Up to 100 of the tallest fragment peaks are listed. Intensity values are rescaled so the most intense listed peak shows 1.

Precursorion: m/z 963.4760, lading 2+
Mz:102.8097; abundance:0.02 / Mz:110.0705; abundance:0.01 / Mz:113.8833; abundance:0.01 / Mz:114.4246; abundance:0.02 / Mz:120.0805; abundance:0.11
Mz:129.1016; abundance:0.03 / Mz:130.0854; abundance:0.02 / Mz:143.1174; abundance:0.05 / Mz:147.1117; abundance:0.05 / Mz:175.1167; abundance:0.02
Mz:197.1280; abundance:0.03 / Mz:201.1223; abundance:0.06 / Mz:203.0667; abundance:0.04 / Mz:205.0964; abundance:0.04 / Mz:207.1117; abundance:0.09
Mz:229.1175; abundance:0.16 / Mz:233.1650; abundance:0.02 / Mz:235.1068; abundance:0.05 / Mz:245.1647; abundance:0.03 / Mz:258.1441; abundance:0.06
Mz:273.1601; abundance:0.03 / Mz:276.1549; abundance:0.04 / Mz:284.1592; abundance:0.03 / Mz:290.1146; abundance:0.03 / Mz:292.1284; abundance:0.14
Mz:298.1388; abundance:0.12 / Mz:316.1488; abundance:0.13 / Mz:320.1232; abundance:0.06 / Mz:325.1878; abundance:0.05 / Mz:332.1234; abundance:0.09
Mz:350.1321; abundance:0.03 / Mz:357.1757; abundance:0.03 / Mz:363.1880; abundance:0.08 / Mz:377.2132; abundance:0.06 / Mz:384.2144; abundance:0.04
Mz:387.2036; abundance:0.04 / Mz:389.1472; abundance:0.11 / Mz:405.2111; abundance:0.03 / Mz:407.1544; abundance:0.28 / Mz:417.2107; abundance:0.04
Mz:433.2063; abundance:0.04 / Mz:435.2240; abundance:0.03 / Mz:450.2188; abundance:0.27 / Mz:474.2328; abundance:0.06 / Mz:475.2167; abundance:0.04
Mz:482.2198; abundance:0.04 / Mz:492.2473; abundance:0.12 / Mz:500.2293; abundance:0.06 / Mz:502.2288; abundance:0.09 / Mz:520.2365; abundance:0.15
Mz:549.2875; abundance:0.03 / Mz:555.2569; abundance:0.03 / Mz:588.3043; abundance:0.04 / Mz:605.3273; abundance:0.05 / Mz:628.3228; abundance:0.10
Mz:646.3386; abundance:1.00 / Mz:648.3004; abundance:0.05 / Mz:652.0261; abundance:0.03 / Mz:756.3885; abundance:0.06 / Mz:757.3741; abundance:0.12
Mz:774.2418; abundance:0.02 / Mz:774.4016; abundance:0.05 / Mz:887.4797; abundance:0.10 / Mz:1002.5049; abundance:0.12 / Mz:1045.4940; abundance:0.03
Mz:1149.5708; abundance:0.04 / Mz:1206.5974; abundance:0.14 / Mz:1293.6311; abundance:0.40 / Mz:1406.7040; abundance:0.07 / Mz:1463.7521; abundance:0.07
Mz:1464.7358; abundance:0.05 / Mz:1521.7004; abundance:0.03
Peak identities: 646.3386: y6, 1293.6311: y12, 407.1544: internal-DSFG, 450.2188: y4, 229.1175: b2, 520.2365: b5, 292.1284: internal-SFG, 1206.5974: y11, 316.1488: b3, 298.1388: b3-H2O, 757.3741: y7-NH3, 1002.5049: y9, 492.2473: a5, 120.0805: immonium F, 887.4797: y8, 628.3228: y6-H2O, 207.1117: internal-SF-CO, 502.2288: b5-H2O, 332.1234: internal-DSF-H2O, 363.1880: y3, 1406.7040: y13, 1463.7521: y14, 756.3885: y7-H2O, 258.1441: y2-H2O, 320.1232: internal-GFD, 201.1223: a2, 235.1068: internal-SF, 147.1117: y1, 325.1878: internal-QPV, 774.4016: y7, 205.0964: internal-FG, 433.2063: internal-GFDL, 276.1549: y2, 203.0667: internal-DS, 1149.5708: y10, 549.2875: y5, 197.1280: internal-PV, 284.1592: internal-PVS, 405.2111: internal-SFGI, 357.1757: internal-DLQ, 350.1321: internal-DSF, 129.1016: y1-H2O, 130.0854: y1-NH3
Proposed peptides: {"IDSFGISGFDLQPVSSEK": "99%"}
Modified residues: none; Chemical formula: C86H132N20O30; Calculated monoisotopic mass: 1924.9418 Da; Matched intensity: 82%; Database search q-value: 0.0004; Precursor neutral mass: 1924.937 Da

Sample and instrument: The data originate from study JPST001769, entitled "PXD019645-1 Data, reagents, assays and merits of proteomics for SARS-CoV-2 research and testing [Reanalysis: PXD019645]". enzyme=trypsin. Measured on Orbitrap Fusion Lumos.